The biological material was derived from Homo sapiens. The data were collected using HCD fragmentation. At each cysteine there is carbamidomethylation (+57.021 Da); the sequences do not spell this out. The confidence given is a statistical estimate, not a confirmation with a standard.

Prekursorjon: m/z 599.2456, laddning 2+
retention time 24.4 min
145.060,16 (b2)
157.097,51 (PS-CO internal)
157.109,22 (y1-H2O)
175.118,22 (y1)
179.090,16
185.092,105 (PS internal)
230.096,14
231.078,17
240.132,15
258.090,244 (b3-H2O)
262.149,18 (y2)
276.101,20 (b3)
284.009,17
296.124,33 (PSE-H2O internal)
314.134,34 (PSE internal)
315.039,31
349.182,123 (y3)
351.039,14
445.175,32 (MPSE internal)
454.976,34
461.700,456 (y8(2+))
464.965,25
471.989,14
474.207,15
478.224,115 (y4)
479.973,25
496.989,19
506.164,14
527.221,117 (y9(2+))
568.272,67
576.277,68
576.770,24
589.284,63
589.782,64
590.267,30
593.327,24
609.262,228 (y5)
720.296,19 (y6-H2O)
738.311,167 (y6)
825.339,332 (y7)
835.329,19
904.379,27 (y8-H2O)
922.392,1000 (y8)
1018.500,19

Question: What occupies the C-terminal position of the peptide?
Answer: It is arginine (R).

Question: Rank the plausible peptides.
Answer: GSMPSEMESSR
ID confidence: very high

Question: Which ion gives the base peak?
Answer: m/z: 922.392 | Ion: y8 | Description: the last 8 residues (PSEMESSR), charge 1+

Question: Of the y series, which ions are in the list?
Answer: y1, y2, y3, y4, y5, y6, y7, y8 and y9.